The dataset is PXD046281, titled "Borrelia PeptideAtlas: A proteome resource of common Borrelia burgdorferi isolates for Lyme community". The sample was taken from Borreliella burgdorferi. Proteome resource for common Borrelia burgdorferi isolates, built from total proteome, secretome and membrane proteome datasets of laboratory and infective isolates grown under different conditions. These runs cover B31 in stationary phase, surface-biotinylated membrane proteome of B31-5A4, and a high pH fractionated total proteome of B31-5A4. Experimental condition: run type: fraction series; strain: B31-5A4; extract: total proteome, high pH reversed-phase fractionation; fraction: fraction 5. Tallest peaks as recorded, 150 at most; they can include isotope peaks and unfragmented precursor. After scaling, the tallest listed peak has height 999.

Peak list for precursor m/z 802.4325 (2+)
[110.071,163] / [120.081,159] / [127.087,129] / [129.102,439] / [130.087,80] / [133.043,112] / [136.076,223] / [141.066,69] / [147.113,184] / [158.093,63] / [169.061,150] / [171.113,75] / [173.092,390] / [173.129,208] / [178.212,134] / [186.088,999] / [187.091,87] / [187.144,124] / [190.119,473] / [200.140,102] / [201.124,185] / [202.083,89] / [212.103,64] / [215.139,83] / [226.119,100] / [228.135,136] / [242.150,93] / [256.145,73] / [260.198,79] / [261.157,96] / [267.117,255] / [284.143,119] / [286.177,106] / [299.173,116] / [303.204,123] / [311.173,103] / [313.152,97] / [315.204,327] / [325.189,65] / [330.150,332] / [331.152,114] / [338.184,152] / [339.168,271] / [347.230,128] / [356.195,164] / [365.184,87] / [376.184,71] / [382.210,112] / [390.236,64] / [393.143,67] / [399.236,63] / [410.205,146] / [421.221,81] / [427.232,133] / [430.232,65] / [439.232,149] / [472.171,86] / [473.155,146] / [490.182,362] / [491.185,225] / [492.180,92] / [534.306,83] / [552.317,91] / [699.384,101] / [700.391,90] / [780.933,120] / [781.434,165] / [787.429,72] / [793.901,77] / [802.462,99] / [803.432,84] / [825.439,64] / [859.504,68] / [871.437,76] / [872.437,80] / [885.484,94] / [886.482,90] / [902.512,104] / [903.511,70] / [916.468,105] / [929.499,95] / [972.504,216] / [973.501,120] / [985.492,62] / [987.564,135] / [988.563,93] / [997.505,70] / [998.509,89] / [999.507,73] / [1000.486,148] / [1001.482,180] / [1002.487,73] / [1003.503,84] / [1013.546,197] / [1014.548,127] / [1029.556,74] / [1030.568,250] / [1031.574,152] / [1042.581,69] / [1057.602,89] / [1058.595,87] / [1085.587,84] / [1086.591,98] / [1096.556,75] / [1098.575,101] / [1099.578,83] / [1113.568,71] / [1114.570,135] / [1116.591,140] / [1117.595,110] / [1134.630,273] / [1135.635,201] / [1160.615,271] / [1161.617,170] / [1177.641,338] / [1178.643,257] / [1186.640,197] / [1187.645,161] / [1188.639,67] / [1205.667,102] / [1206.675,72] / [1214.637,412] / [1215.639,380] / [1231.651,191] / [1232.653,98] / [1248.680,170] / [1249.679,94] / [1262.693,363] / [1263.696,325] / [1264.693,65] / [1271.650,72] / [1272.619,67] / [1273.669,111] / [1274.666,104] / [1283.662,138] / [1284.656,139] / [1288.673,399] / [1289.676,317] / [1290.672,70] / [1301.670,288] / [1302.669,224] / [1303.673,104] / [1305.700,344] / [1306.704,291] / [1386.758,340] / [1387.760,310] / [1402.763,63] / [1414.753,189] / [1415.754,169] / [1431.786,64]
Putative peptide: not identified
Neutral mass: 1602.850 Da